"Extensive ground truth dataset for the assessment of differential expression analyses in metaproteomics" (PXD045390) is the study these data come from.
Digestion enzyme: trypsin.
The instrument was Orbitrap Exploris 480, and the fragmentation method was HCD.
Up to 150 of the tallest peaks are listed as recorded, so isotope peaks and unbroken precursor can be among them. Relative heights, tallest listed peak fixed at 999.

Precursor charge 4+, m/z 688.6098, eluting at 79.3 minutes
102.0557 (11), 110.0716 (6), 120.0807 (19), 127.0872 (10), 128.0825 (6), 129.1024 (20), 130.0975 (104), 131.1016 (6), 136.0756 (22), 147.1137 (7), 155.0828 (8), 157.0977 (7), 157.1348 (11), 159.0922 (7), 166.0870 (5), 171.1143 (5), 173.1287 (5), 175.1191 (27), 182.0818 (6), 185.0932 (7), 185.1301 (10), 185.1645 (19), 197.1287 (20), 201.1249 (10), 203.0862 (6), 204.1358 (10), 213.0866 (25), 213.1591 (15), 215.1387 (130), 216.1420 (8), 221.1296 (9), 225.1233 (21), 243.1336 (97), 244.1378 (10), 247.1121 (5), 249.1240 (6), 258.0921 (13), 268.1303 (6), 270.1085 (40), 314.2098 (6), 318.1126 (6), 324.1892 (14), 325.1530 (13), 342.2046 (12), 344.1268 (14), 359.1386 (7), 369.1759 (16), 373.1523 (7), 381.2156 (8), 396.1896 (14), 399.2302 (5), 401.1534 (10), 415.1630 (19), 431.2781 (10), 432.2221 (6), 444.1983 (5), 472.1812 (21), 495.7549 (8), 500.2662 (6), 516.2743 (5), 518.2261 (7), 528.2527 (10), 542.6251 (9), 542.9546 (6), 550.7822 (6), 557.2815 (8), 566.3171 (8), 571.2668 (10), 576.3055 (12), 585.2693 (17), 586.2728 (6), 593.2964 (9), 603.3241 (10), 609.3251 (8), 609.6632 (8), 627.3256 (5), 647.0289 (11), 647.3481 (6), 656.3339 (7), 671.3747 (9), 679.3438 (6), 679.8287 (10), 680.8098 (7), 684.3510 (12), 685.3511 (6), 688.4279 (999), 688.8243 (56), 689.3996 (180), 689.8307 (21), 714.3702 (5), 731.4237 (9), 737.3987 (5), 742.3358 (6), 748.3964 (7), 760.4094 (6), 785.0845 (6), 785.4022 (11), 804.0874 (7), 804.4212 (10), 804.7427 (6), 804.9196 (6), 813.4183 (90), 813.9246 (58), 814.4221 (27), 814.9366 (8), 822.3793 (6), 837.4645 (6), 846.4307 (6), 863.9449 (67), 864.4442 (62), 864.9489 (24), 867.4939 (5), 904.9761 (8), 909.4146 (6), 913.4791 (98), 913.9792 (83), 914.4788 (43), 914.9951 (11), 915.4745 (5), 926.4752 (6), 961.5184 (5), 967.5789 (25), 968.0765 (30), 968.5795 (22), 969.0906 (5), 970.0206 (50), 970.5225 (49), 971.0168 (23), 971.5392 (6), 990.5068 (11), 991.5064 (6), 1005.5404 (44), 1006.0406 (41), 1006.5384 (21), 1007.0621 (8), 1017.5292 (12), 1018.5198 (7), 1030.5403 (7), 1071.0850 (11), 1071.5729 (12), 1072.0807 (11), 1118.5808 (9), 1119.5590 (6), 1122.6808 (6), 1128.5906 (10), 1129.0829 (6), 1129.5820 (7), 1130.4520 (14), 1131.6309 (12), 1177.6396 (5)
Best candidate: EIVGPDMAIVTPGIRPDGSDKGDQKR 99%
Precursor error: +2.9 ppm
Share of listed intensity explained: 45%
Cleavages seen: 18 of 25
Order not shown by the fragments: E1-I2, P12-I14, R15-P16, G18-S19, G22-D23, Q24-K25
Peaks accounted for: 215.1387 a2; 913.4791 y17^2; 243.1336 b2; 813.4183 y15^2; 913.9792 y17^2 M+1; 863.9449 y16^2; 864.4442 y16^2 M+1; 813.9246 y15^2 M+1; 970.0206 y18^2; 970.5225 y18^2 M+1; 1005.5404 y19^2; 914.4788 y17^2 M+2; 1006.0406 y19^2 M+1; 270.1085 internal GPD; 175.1191 y1; 814.4221 y15^2 M+2; 213.0866 internal PD; 864.9489 y16^2 M+2; 971.0168 y18^2 M+2; 1006.5384 y19^2 M+2; 225.1233 b2-H2O; 129.1024 internal VG-CO; 185.1645 internal IV-CO; 369.1759 y10^3; 213.1591 internal IV; 324.1892 b3-H2O; 344.1268 internal PDM; 342.2046 b3; 576.3055 y16^3; 684.3510 p-NH3^4; 990.5068 y9; 102.0557 a1; 157.1348 internal AI-CO; 647.0289 y18^3; 1071.0850 y20^2; 401.1534 internal GPDM; 185.1301 internal AI; 127.0872 internal GP-CO; 804.4212 y23^3 M+1; 201.1249 internal VT; 679.8287 y12^2; 431.2781 y3; 244.1378 b2 M+1; 1128.5906 y21^2; 528.2527 internal PDMAI; 603.3241 y5; 731.4237 y6; 542.6251 y15^3; 593.2964 b6-H2O; 381.2156 b4-H2O; 155.0828 internal GP; 495.7549 y9^2; 904.9761 y17-NH3^2; 216.1420 a2 M+1; 609.6632 y17^3 M+1; 609.3251 y17^3; 185.0932 internal PD-CO; 157.0977 internal VG; 804.0874 y23^3; 1129.5820 y21^2 M+2; 1129.0829 y21^2 M+1; 846.4307 y7; 785.0845 y22^3; 318.1126 internal DMA; 203.0862 internal MA; 542.9546 y15^3 M+1; 991.5064 y9 M+1; 926.4752 b9; 314.2098 a3; 1119.5590 y21-H2O^2; 742.3358 b7; 399.2302 b4; 173.1287 internal VT-CO; 961.5184 y18-NH3^2; 171.1143 internal GI; 714.3702 y20^3